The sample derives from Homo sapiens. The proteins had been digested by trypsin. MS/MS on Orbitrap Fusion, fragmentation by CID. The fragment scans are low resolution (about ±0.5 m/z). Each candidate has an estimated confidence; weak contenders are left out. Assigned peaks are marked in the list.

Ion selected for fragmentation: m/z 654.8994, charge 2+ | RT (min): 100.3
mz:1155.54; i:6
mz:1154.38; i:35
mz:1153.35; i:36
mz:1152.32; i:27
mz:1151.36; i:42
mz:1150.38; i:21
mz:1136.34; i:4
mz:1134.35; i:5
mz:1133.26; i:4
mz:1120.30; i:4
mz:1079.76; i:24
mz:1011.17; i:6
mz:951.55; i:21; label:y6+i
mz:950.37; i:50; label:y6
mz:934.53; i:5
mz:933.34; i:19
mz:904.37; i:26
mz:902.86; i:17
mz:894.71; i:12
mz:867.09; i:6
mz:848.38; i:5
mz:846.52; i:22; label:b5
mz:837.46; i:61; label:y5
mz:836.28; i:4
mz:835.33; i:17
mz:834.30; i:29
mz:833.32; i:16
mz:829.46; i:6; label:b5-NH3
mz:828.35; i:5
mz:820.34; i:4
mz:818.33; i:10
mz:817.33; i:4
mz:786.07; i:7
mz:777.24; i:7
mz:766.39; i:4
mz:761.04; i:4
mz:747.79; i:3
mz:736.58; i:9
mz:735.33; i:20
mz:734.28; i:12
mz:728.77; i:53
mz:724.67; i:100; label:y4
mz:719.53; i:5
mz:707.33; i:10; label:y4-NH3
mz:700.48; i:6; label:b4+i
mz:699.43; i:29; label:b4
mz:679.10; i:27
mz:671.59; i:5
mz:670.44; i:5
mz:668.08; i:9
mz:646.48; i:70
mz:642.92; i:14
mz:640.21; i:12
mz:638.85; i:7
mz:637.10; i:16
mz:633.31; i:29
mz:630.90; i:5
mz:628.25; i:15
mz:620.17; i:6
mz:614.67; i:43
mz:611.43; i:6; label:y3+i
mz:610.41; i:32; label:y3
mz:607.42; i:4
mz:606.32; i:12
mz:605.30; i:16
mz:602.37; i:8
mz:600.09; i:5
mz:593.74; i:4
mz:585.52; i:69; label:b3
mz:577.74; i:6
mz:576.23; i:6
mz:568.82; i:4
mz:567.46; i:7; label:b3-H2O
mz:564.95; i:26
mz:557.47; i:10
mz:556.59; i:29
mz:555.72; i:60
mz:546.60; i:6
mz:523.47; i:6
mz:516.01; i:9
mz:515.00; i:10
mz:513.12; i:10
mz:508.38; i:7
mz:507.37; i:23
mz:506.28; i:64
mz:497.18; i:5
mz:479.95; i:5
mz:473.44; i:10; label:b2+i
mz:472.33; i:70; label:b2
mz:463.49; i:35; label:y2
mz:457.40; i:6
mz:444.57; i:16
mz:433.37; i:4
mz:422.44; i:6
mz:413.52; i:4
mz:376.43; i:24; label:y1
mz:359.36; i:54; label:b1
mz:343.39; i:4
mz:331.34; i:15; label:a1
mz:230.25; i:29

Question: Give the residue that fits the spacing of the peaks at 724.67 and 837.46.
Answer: Between the peaks lies a gap of 112.79, matching leucine or isoleucine (L/I), for which the residue mass is 113.08.

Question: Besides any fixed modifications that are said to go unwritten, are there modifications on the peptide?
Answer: Yes, the peptide is modified: a TMT 6/10/11-plex tag on the N-terminus and a TMT 6/10/11-plex tag on K7.

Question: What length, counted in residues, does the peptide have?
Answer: It has 7 residues.

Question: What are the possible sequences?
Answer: [+229.1629]-ELINFSK[+229.1629]
P(correct): 99%

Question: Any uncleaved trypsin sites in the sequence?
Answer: None.

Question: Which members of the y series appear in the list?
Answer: y1, y2, y3, y4, y5 and y6.

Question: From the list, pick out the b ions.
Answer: b1, b2, b3, b4 and b5.

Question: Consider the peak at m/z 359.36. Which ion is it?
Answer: m/z 359.36 is b1: the first residue (E), charge 1+.